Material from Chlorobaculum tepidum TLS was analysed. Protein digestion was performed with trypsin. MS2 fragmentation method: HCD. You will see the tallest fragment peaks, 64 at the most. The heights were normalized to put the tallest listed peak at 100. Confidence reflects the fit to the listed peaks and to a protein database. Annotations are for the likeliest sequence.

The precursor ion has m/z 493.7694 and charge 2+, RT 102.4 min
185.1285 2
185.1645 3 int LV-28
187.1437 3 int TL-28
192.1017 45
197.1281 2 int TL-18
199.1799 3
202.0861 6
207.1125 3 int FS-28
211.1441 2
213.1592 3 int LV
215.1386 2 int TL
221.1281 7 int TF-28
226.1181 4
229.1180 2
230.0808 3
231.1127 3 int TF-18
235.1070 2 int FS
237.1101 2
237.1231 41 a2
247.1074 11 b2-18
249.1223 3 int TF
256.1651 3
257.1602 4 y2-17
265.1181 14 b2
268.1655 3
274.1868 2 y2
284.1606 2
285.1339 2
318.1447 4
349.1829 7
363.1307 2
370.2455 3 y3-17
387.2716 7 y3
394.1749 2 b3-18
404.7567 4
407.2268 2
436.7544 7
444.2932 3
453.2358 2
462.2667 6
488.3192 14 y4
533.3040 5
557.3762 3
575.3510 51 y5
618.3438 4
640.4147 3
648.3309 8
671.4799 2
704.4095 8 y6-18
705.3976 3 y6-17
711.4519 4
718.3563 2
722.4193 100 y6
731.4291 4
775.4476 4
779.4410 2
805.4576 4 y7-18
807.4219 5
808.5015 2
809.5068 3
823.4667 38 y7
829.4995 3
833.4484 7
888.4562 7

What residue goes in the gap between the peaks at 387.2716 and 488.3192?
They sit 101.0476 apart, and that matches threonine (T) (residue mass 101.0477).

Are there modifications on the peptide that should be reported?
No reportable modification.

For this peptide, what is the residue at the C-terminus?
R (arginine).

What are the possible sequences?
YTFSTLVR
Confidence: 99%

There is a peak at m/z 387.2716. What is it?
For m/z 387.2716, the assignment is y3: the last 3 residues (LVR), charge 1+.

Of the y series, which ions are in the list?
y2, y3, y4, y5, y6 and y7.

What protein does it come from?
Chromosomal replication initiator protein DnaA (dnaA, Q8KGG6), residues 158 to 165.

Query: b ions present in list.
b2.